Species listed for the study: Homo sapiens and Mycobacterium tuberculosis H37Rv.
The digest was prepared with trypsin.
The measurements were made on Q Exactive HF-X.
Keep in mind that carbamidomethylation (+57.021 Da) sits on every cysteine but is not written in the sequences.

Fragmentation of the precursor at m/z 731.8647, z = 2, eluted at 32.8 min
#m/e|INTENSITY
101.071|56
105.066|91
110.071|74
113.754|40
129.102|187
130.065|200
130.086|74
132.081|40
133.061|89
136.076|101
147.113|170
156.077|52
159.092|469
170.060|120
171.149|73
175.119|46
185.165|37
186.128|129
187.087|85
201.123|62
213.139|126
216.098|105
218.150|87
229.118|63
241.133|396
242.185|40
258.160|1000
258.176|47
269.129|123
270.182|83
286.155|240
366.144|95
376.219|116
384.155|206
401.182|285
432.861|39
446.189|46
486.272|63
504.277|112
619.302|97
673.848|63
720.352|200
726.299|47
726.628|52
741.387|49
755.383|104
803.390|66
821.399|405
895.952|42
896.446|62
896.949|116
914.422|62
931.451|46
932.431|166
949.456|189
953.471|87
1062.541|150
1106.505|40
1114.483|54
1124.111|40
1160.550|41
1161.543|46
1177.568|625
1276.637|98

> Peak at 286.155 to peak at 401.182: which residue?
Peak-to-peak difference 115.027; matches aspartate (D), residue mass 115.027.

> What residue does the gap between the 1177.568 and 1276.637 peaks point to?
The peaks are 99.069 apart, matching valine (V) with residue mass 99.068.

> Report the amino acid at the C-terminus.
K, that is, lysine.

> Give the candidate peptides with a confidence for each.
WVDLQTTDQSAAK (prob. 99%)

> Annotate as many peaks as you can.
147.113: y1, 218.150: y2, 376.219: y4, 504.277: y5, 619.302: y6, 720.352: y7, 821.399: y8, 949.456: y9, 1062.541: y10, 1177.568: y11, 1276.637: y12, 286.155: b2, 401.182: b3, 129.102: y1-H2O, 130.086: y1-NH3, 201.123: y2-NH3, 486.272: y5-H2O, 803.390: y8-H2O, 931.451: y9-H2O, 932.431: y9-NH3, 1160.550: y11-NH3, 258.160: a2, 216.098: internal QS, 229.118: internal DL, 446.189: internal QTTD, 101.071: imm(Q), 159.092: imm(W)